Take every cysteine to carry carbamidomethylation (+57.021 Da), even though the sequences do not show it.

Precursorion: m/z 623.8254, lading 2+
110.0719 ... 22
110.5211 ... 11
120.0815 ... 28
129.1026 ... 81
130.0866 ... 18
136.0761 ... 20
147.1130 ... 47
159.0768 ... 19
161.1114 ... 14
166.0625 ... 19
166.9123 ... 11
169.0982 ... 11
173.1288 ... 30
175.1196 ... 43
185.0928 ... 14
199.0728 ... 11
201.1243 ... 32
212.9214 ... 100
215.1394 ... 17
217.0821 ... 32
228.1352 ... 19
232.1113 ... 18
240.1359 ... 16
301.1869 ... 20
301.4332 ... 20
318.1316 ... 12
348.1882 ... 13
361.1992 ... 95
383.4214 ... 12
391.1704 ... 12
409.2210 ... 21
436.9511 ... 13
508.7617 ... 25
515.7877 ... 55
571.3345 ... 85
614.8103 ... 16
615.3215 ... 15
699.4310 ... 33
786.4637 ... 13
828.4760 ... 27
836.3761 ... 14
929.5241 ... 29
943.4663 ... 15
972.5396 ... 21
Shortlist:
1) TDTTEKPLWR [99%]
Explained intensity: 35%; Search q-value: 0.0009; Measured neutral mass: 1245.636 Da
Interpreted peaks: 361.1992 (y2), 571.3345 (y4), 515.7877 (y8^2), 175.1196 (y1), 699.4310 (y5), 217.0821 (b2), 929.5241 (y7), 828.4760 (y6), 318.1316 (b3), 199.0728 (b2-H2O)

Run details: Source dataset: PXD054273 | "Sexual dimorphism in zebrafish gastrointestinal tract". organism=Danio rerio. Recorded for this sample: material: gastrointestinal tract. The sample was digested using trypsin. Instrument: Q Exactive HF, HCD.